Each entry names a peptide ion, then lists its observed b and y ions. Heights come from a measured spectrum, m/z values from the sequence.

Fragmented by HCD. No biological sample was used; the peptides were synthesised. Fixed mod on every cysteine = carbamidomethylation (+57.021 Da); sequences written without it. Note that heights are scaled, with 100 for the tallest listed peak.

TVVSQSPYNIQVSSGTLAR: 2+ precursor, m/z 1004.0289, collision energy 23
175.119|14 y1
201.123|15 b2
246.156|16 y2
300.192|20 b3
359.240|12 y3
387.224|12 b4
460.288|2 y4
515.282|25 b5
517.309|14 y5
602.314|58 b6
604.341|15 y6
691.373|81 y7
703.375|15 y13++
746.891|12 y14++
790.442|34 y8
810.921|16 y15++
854.437|62 y16++
862.430|7 b8
903.971|71 y17++
918.500|80 y9
976.473|9 b9
1031.584|19 y10
1089.557|33 b10
1145.627|17 y11
1217.616|19 b11
1308.691|6 y12
1316.684|28 b12
1405.743|100 y13
1492.775|46 y14
1620.834|3 y15
1707.866|3 y16

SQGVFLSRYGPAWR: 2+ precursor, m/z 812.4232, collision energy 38
175.119|77 y1
216.098|75 b2
273.119|100 b3
361.198|10 y2
372.188|18 b4
432.235|2 y3
453.241|3 y7++
496.757|5 y8++
519.256|5 b5
529.288|12 y4
553.299|5 y9++
586.310|23 y5
626.833|5 y10++
632.328|3 b12++
676.367|3 y11++
704.878|7 y12++
749.373|27 y6
768.907|4 y13++
875.473|9 b8
992.506|3 y8
1038.537|2 b9
1095.558|6 b10
1105.590|3 y9
1192.611|13 b11
1252.659|5 y10
1263.648|10 b12
1449.727|8 b13

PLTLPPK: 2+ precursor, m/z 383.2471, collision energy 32
147.113|7 y1
211.144|13 b2
244.166|24 y2
312.192|12 b3
341.218|100 y3
425.276|10 b4
454.302|4 y4
522.329|3 b5
555.350|7 y5
668.434|10 y6

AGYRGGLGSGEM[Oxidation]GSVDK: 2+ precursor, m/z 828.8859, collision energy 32
147.113|63 y1
262.140|100 y2
361.208|31 y3
448.230|29 b4
448.240|29 y4
503.241|12 b11++
505.252|23 b5
505.262|23 y5
562.273|11 b6
576.759|13 b12++
576.764|13 y12++
605.269|6 b13++
605.274|6 y13++
652.297|14 y6
675.357|26 b7
732.379|18 b8
755.833|7 b16++
764.857|6 y15++
793.367|5 y16++
819.411|27 b9
838.361|6 y8
876.432|17 b10
982.415|13 y10
1005.475|80 b11
1152.510|12 b12
1152.520|12 y12
1209.532|14 b13
1209.542|14 y13
1296.564|15 b14
1395.632|18 b15
1510.659|22 b16

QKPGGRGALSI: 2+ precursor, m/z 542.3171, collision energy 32
132.102|2 y1
219.134|4 y2
257.161|1 b2
414.240|9 y9++
468.257|2 b5
476.770|1 b10++
478.288|2 y10++
616.378|1 y6
673.399|1 y7
730.421|5 y8
752.416|1 b8
827.473|100 y9
865.500|1 b9
955.568|1 y10

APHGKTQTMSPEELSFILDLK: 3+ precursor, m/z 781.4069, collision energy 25
147.113|9 y1
260.197|19 y2
375.224|8 y3
488.308|7 y4
520.253|79 b10++
568.779|5 b11++
601.392|7 y5
633.301|12 b12++
652.361|100 y11++
697.822|13 b13++
748.460|10 y6
754.364|20 b14++
761.397|4 y13++
797.880|9 b15++
835.492|30 y7
871.414|6 b16++
927.956|6 b17++
948.576|15 y8
1039.499|38 b10
1042.012|15 b19++
1077.619|9 y9
1206.662|6 y10
1303.714|70 y11

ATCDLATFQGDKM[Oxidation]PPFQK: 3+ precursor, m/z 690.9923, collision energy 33
147.113|22 y1
173.092|27 b2
275.171|10 y2
422.240|4 y3
448.150|7 b4
519.293|14 y4
532.266|3 y9++
561.234|9 b5
596.295|6 y10++
616.345|100 y5
632.271|4 b6
669.829|13 y11++
720.353|28 y12++
755.872|36 y13++
763.381|12 y6
812.414|18 y14++
869.927|23 y15++
891.476|19 y7
949.942|19 y16++
1006.503|5 y8
1063.524|23 y9
1191.583|7 y10
1338.651|7 y11
1439.699|6 y12

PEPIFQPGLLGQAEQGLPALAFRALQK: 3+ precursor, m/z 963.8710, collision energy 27
147.113|4 y1
227.103|74 b2
275.171|5 y2
308.200|1 y5++
324.155|16 b3
381.735|1 y6++
388.255|2 y3
417.253|1 y7++
437.239|35 b4
459.293|3 y4
473.795|2 y8++
509.314|1 y9++
557.840|49 y10++
584.308|25 b5
614.382|3 y11++
642.893|5 y12++
706.922|6 y13++
712.366|60 b6
762.462|4 y6
771.444|2 y14++
806.962|3 y15++
809.419|2 b7
833.499|7 y7
870.991|2 y16++
899.502|13 y17++
946.583|3 y8
956.044|8 y18++
979.525|5 b9
1012.586|1 y19++
1041.097|4 y20++
1089.623|100 y21++
1092.609|4 b10
1114.673|41 y10
1149.630|1 b11
1153.653|15 y22++
1227.187|23 y23++
1251.679|1 b24++
1277.689|1 b12
1283.729|3 y24++
1284.779|7 y12
1308.221|1 b25++
1332.255|29 y25++
1348.726|1 b13
1372.250|1 b26++
1396.776|1 y26++
1412.837|2 y13
1477.769|1 b14
1541.880|1 y14
1612.917|1 y15
1662.849|1 b16
1775.933|1 b17

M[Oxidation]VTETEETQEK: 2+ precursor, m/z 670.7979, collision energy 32
147.113|5 y1
247.111|55 b2
276.155|7 y2
348.159|19 b3
404.214|9 y3
432.701|1 y7++
477.201|4 b4
497.222|1 y8++
505.262|22 y4
547.746|1 y9++
578.249|2 b5
634.304|16 y5
707.292|1 b6
763.347|17 y6
836.334|1 b7
864.395|41 y7
993.437|30 y8
1094.485|100 y9
1193.553|6 y10

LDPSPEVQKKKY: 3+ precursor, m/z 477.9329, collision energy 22
182.081|1 y1
229.118|14 b2
310.176|1 y2
326.171|1 b3
397.250|1 y6++
413.203|1 b4
438.271|1 y3
510.298|7 y8++
553.814|3 y9++
566.366|1 y4
602.340|100 y10++
625.859|1 b11++
659.854|9 y11++
694.425|1 y5
793.493|1 y6
1019.588|1 y8
1106.620|1 y9

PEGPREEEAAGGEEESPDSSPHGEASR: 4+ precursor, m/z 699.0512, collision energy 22
175.119|2 y1
227.103|16 b2
284.124|3 b3
328.659|3 y6++
333.188|4 y3
377.186|11 y7++
380.507|8 y11+++
398.185|7 b7++
409.518|4 y12+++
420.702|6 y8++
462.707|17 b8++
464.218|32 y9++
495.546|10 y14+++
498.225|42 b9++
519.252|10 y5
521.731|4 y10++
533.744|80 b10++
538.561|6 y15+++
557.568|9 y16+++
562.254|45 b11++
570.257|100 y11++
576.575|35 y17+++
590.765|35 b12++
600.254|28 y18+++
613.773|96 y12++
623.933|9 y19+++
655.286|91 b13++
678.295|97 y13++
719.808|74 b14++
742.816|93 y14++
753.364|12 y7
784.329|44 b15++
807.337|23 y15++
827.845|26 b16++
835.848|37 y16++
837.360|3 y24+++
840.396|6 y8
856.367|23 y25+++
864.359|66 y17++
899.382|8 y26+++
899.877|12 y18++
924.406|5 b8
933.885|12 b18++
935.396|5 y19++
995.443|15 b9
1066.480|19 b10
1123.501|8 b11
1139.508|3 y11
1180.523|5 b12
1309.566|4 b13

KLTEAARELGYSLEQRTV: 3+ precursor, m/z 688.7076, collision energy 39
118.086|3 y1
219.134|9 y2
242.186|15 b2
343.234|2 b3
375.235|7 y3
450.251|2 b8++
503.294|51 y4
632.336|18 y5
725.886|3 y12++
745.420|10 y6
761.405|9 y13++
796.923|30 y14++
832.452|26 y7
845.444|4 b15++
861.444|18 y15++
911.968|100 y16++
968.510|55 y17++
974.018|4 b17++
995.516|9 y8
1052.537|27 y9
1069.600|3 b10
1165.621|15 y10
1294.664|10 y11

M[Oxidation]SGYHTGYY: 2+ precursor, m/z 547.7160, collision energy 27
182.081|100 y1
235.075|21 b2
292.096|2 b3
296.613|1 b5++
345.145|21 y2
347.137|1 b6++
375.647|9 b7++
402.172|6 y6++
455.159|3 b4
457.179|8 b8++
503.214|5 y4
592.218|8 b5
640.273|11 y5
693.266|5 b6
750.288|19 b7
803.336|10 y6
860.357|32 y7
913.351|35 b8
947.389|26 y8

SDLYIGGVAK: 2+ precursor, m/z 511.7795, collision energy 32
147.113|8 y1
203.066|41 b2
218.150|24 y2
272.676|1 y6++
316.150|48 b3
317.218|5 y3
354.208|1 y7++
374.240|10 y4
410.750|1 y8++
431.261|73 y5
479.214|8 b4
544.345|100 y6
592.298|1 b5
649.319|1 b6
707.409|85 y7
820.493|27 y8
935.520|3 y9